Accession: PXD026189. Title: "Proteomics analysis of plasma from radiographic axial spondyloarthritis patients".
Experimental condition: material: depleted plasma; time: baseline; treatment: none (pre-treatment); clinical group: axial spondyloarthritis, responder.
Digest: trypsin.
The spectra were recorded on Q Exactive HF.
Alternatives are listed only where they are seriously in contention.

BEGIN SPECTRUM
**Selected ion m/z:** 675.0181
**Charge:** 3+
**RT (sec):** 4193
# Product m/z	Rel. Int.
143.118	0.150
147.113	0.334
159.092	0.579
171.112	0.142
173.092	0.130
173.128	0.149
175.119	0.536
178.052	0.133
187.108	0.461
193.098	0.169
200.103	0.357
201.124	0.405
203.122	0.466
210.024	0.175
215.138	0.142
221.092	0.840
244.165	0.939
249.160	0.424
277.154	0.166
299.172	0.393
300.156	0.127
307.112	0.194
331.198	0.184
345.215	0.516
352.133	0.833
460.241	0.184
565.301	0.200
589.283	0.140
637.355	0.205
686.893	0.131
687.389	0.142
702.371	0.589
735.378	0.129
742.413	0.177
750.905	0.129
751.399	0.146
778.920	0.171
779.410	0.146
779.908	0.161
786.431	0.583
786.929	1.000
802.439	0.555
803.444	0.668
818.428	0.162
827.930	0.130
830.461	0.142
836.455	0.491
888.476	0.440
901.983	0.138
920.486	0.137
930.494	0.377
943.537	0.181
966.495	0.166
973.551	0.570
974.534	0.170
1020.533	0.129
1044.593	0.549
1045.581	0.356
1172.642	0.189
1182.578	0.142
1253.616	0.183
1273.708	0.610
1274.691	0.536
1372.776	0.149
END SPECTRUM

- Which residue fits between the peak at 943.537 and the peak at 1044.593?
  The step is 101.056; threonine (T) has residue mass 101.048 and matches it.

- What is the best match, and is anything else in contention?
  YGMVAQ(+0.98)VTQTLKLEDTPK
P(correct): 95%

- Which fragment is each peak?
  147.113 [y1+] | 244.165 [y2+] | 345.215 [y3+] | 460.241 [y4+] | 589.283 [y5+] | 702.371 [y6+] | 830.461 [y7+] | 943.537 [y8+] | 1044.593 [y9+] | 1172.642 [y10+] | 1273.708 [y11+] | 637.355 [y11++] | 1372.776 [y12+] | 686.893 [y12++] | 751.399 [y13++] | 786.929 [y14++] | 836.455 [y15++] | 901.983 [y16++] | 930.494 [y17++] | 221.092 [b2+] | 352.133 [b3+] | 742.413 [y13-H2O++] | 193.098 [a2+] | 143.118 [internal VA-CO] | 171.112 [internal VA] | 173.128 [internal VT-CO] | 201.124 [internal VT] | 215.138 [internal TL] | 300.156 [internal VAQ(+0.98)] | 687.389 [y12++ isotope]